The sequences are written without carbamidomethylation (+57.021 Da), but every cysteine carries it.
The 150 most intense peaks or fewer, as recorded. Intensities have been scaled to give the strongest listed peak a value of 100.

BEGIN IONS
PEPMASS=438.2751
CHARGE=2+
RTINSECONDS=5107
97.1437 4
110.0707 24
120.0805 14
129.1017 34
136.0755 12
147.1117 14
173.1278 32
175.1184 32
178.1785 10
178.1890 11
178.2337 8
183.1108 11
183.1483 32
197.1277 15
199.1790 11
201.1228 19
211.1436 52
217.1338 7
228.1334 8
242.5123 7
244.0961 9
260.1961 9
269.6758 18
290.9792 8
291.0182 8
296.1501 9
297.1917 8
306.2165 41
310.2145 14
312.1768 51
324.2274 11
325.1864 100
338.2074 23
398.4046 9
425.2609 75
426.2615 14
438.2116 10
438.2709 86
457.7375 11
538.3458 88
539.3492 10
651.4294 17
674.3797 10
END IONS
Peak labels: 110.0707 Imm-H, 175.1184 y1, 197.1277 a2, 269.6758 y4++, 310.2145 a3, 312.1768 y2, 338.2074 b3, 425.2609 y3, 426.2615 y3 13C, 538.3458 y4, 539.3492 y4 13C, 651.4294 y5
Sequences that fit:
1. [-17.0265]-QLILLHR (99%)
Modified residues: cyclisation to pyroglutamate on the N-terminus
Molecular formula: C41H70N12O9
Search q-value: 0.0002
Protein: Patatin-like phospholipase domain-containing protein 7 (PNPLA7, Q6ZV29)
Species: Homo sapiens
Precursor neutral mass: 874.536 Da
Order not fixed by the main ion series: Q1-L2

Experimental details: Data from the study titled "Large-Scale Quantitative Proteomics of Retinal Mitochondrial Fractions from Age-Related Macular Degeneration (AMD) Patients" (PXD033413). Sample from Homo sapiens. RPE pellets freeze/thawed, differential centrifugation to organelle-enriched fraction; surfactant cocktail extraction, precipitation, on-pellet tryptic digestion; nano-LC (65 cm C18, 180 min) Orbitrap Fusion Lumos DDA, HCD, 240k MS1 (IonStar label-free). The sample: material: retinal pigment epithelium, organelle-enriched fraction; clinical group: early AMD (Minnesota Grading System stage 2). Proteins were cut into peptides with trypsin. Mass spectrometer used: Orbitrap Fusion Lumos.